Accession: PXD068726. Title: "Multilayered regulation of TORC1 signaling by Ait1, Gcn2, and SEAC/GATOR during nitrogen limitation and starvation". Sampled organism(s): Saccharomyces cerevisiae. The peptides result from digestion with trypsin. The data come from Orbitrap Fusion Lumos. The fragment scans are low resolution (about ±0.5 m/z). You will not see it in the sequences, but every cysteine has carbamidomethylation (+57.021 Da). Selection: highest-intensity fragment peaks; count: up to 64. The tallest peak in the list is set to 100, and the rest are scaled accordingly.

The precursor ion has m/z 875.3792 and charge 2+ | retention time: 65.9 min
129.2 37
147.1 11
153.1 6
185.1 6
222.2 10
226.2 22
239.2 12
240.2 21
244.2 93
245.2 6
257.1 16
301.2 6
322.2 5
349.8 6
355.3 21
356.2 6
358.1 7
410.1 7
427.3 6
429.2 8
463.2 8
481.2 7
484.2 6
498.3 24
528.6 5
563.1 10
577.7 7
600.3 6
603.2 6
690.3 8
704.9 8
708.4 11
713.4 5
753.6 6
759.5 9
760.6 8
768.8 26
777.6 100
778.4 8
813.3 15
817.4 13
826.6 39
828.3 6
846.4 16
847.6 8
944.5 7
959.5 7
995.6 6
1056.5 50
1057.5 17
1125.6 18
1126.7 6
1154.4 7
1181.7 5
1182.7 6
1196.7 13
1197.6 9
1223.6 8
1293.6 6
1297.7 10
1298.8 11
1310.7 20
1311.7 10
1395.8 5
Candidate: KQTAS[Phospho]PLS[Phospho]SSTEEPK - 0.65 / KQTAS[Phospho]PLSS[Phospho]STEEPK - 0.30 / KQTAS[Phospho]PLSSS[Phospho]TEEPK - 0.05
The site of the modification is ambiguous.
Taxon: Saccharomyces cerevisiae
Measured neutral mass: 1748.744 Da
Fragment ions for the leading candidate: 147.1 is y1 | 244.2 is y2 | 603.2 is y5 | 690.3 is y6 | 777.6 is y7 | 944.5 is y8 | 1154.4 is y10 | 577.7 is y10^2 | 257.1 is b2 | 358.1 is b3 | 429.2 is b4 | 129.2 is y1-18 | 226.2 is y2-18 | 484.2 is y4-18 | 846.4 is y8-98 | 959.5 is y9-98 | 1056.5 is y10-98 | 1223.6 is y11-98 | 239.2 is b2-18 | 240.2 is b2-17 | 498.3 is b5-98 | 708.4 is b7-98 | 704.9 is b13-98^2 | 826.6 is prec-98^2 | 847.6 is y8-98 iso1